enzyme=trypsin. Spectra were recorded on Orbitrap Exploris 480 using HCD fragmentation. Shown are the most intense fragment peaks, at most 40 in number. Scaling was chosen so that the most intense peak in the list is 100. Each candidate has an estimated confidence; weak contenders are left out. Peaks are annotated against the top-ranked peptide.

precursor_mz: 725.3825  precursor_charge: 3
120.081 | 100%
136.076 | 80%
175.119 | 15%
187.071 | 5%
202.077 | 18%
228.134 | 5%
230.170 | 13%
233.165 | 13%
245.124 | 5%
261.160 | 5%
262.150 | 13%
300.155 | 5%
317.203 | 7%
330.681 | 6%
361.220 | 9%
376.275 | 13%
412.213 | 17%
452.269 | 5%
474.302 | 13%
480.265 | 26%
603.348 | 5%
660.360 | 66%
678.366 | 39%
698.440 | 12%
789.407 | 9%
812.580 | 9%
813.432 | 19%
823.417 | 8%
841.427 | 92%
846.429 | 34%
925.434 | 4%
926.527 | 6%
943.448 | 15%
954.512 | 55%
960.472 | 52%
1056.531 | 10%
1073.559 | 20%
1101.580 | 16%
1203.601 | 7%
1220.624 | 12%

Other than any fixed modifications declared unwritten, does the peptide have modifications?
Yes, it bears a TMT 6/10/11-plex tag on the N-terminus.

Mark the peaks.
175.119 (y1 +R) | 262.150 (y2 +S) | 361.220 (y3 +V) | 474.302 (y4 +L) | 603.348 (y5 +E) | 660.360 (y6 +G) | 789.407 (y7 +E) | 846.429 (y8 +G) | 960.472 (y9 +N) | 1073.559 (y10 +L) | 1220.624 (y11 +F) | 317.203 (b1 +[TMT6plex]-S) | 480.265 (b2 +Y) | 678.366 (b4 +PT) | 841.427 (b5 +Y) | 954.512 (b6 +L) | 1101.580 (b7 +F) | 245.124 (y2-17) | 943.448 (y9-17) | 1056.531 (y10-17) | 1203.601 (y11-17) | 823.417 (b5-18) | 452.269 (a2) | 813.432 (a5) | 187.071 (internal GE) | 228.134 (internal LN) | 233.165 (internal LF-28) | 261.160 (internal LF) | 300.155 (internal GEL) | 120.081 (F immonium) | 136.076 (Y immonium) | 230.170 (tag ion)

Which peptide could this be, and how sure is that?
[TMT6plex]-SYPTYLFLNGEGELVSR (confident, 99%)